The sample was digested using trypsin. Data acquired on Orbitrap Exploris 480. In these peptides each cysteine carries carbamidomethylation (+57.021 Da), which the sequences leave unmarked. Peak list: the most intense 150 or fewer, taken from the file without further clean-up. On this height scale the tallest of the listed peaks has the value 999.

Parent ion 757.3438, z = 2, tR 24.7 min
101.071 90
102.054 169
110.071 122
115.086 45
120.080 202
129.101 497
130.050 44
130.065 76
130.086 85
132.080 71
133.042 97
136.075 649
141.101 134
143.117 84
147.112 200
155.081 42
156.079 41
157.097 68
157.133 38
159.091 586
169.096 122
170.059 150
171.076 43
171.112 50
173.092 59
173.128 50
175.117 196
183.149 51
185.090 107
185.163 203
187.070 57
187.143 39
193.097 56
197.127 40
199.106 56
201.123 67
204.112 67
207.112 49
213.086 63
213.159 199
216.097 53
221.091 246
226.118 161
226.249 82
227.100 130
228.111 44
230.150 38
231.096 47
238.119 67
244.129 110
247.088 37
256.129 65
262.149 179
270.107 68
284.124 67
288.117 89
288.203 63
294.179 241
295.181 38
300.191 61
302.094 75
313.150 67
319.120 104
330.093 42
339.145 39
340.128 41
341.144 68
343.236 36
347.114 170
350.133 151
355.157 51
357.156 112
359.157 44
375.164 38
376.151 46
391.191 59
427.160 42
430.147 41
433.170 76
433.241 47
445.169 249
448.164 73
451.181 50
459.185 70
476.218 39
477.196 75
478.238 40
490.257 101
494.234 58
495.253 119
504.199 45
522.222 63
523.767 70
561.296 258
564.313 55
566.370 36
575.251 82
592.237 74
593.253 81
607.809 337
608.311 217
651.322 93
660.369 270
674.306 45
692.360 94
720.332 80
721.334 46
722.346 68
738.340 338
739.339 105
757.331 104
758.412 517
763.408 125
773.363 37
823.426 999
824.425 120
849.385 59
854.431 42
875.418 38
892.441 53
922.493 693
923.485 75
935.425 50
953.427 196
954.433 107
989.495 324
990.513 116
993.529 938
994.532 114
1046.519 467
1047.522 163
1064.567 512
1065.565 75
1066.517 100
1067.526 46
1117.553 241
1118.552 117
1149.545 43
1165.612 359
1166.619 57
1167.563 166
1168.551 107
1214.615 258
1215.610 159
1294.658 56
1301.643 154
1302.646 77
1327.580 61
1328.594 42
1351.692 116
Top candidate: WCTISQPEW(diox)FK (confidence 75%)
Peak labels:
m/z 147.112: y1
m/z 294.179: y2
m/z 738.340: y5
m/z 953.427: y7
m/z 1066.517: y8
m/z 1167.563: y9
m/z 1327.580: y10
m/z 347.114: b2
m/z 448.164: b3
m/z 129.101: y1-H2O
m/z 130.086: y1-NH3
m/z 494.234: y3-H2O
m/z 720.332: y5-H2O
m/z 935.425: y7-H2O
m/z 1149.545: y9-H2O
m/z 430.147: b3-H2O
m/z 319.120: a2
m/z 101.071: immonium Q
m/z 102.054: immonium E
m/z 120.080: immonium F
m/z 133.042: immonium C(cam)
m/z 159.091: immonium W
m/z 295.181: y2 13C
m/z 721.334: y5-H2O 13C
m/z 739.339: y5 13C
m/z 954.433: y7 13C
m/z 1067.526: y8 13C
m/z 1328.594: y10 13C